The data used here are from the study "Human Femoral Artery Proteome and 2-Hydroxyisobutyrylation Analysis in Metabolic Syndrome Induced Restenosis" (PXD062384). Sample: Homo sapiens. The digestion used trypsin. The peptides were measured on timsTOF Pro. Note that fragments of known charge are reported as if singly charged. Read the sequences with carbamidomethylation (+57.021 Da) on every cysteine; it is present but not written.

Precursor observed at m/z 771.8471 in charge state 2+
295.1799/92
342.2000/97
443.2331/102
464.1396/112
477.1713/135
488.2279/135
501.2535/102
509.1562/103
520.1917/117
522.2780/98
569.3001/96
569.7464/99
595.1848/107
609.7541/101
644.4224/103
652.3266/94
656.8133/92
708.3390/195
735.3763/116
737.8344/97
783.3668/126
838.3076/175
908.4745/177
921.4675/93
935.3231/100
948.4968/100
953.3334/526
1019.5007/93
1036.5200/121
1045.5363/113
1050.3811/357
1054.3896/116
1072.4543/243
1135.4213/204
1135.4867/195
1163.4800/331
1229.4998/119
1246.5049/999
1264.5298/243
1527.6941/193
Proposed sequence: SSECMKDDPITLF
Confidence: 0.99
PTMs: only the fixed ones
Calculated mass: 1541.6742 Da
Explained intensity: 47%
From protein: Neutral alpha-glucosidase AB (GANAB, Q14697)
Taxon: Homo sapiens
Order not fixed by the main ion series: S1-C4, K6-D7, L12-F13
Identified fragments: b4 = 464.1396; b8++ = 477.1713; b5 = 595.1848; b7 = 838.3076; b8-H2O = 935.3231; y8 = 948.4968; b8 = 953.3334; b9 = 1050.3811; b10 = 1163.4800; b11-H2O = 1246.5049; b11 = 1264.5298